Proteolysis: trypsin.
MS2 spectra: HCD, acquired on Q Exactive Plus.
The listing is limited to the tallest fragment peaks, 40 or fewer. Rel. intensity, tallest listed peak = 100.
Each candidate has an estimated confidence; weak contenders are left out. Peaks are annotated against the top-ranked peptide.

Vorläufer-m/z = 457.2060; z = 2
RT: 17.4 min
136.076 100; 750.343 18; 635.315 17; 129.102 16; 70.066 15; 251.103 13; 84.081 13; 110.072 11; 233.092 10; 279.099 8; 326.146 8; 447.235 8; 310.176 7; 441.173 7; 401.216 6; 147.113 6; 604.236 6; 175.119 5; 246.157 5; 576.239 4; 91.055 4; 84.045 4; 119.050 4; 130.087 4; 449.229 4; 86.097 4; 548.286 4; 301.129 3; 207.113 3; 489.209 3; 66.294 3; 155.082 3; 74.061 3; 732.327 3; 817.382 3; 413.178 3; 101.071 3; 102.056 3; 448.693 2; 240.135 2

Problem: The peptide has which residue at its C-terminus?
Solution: Lysine [K].

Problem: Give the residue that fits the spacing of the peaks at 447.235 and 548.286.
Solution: It works out to 101.051, which fits threonine (T) (residue mass 101.048).

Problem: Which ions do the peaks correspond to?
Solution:
147.11 y1 +K
310.18 y2 +Y
447.24 y3 +H
548.29 y4 +T
635.32 y5 +S
750.34 y6 +D
279.10 b2 +YD
604.24 b5 +STH
129.10 y1-H2O
130.09 y1-NH3
732.33 y6-H2O
251.10 a2
576.24 a5
448.69 prec-NH3 2+
301.13 internal HY
326.15 internal STH
441.17 internal DSTH
489.21 internal STHY
74.06 imm T
84.08 imm K-NH3
110.07 imm H
136.08 imm Y

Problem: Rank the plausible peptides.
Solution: YDSTHYK, probability 99%

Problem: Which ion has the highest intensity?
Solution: m/z 136.076 is imm Y: the immonium ion of tyrosine.

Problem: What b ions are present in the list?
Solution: b2 and b5.

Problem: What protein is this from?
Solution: Aldo-keto reductase family 1 member A1 (Akr1a1, Q9JII6), residues 135 to 141.

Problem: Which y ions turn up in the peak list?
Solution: y1, y2, y3, y4, y5 and y6.